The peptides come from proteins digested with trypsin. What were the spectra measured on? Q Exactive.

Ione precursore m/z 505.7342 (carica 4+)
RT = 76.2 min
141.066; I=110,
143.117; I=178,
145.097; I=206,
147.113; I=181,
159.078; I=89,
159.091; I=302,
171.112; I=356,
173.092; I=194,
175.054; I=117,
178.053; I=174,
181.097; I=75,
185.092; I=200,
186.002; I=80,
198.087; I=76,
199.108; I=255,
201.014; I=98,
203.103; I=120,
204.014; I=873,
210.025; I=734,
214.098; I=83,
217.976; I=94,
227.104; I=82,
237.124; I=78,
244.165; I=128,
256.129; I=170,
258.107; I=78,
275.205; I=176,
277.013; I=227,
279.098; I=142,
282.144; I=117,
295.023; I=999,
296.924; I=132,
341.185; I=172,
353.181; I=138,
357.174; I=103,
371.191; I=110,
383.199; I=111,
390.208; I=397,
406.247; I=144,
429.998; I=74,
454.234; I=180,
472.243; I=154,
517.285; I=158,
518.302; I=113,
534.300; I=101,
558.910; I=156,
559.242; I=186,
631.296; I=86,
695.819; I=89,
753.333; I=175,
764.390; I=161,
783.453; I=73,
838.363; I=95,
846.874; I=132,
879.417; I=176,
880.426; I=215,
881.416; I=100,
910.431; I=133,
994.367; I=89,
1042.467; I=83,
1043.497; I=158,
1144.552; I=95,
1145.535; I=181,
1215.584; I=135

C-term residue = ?
Arginine (R).

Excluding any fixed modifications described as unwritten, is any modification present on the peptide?
Nope.

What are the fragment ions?
141.066 is b_2-H2O, 159.078 is b_2, 159.091 is immonium W, 198.087 is b_3-H2O, 341.185 is y_5++, 390.208 is y_3, 518.302 is y_4, 631.296 is y_10++, 695.819 is y_11++, 753.333 is y_12++, 910.431 is y_7

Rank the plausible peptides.
GTGLWDEDHVNDYKTNR (99%)

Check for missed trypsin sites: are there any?
1, namely after K14.

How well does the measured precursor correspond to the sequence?
From the calculated m/z, 505.7343, an error of -0.3 ppm follows.

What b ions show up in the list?
b2.